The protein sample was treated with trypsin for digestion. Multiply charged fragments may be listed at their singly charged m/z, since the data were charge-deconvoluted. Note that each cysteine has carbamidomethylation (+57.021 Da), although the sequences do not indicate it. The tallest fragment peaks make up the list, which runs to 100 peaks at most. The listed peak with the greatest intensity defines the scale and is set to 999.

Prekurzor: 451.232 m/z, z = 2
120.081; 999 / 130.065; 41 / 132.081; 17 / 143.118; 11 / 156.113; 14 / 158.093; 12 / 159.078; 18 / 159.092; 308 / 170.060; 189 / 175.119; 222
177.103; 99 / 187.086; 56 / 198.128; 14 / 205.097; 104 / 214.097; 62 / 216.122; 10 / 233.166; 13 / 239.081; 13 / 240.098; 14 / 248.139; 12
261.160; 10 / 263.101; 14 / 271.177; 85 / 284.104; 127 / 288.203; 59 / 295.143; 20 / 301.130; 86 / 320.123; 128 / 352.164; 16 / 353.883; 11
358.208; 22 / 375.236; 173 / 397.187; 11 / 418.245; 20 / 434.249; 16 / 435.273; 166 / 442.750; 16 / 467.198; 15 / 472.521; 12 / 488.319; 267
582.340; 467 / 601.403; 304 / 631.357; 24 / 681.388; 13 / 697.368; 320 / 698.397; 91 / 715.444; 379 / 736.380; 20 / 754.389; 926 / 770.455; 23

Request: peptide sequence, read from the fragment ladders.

The precursor has m/z 451.232 and charge 2+, which gives a neutral mass of 900.449 Da.

Stepping through the y ions from the C-terminus, beginning from water plus a proton (19.018):
y1 175.119: +156.101 = R
y2 288.203: +113.084 = L/I
y3 435.273: +147.070 = F
y4 582.340: +147.067 = F
y5 697.368: +115.028 = D
y6 754.389: +57.021 = G
MH+ minus the last y ion: 147.07 = F

Starting from a proton (1.007), the b series reads from the N-terminus:
b2 205.097: +204.090 = a gap that may be F + G (this step gives no order)
b3 320.123: +115.026 = D
b4 467.198: +147.075 = F
What is left from the last b ion to MH+ less water: 416.25 = a gap, left open

The spectrum is assigned to FGDFFIR, calculated mass 900.449 Da. The mass differences alone cannot distinguish L from I.

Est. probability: 0.99
What each peak is: y1 at 175.12; y2 at 288.20; y3 at 435.27; y4 at 582.34; y5 at 697.37; y6 at 754.39; b2 at 205.10; b3 at 320.12; b4 at 467.20; y1-NH3 at 158.09; y2-NH3 at 271.18; y3-NH3 at 418.25; y6-H2O at 736.38; b2-H2O at 187.09; a2 at 177.10; internal FI-CO at 233.17; internal FI at 261.16; internal DF at 263.10; internal FF at 295.14; imm(F) at 120.08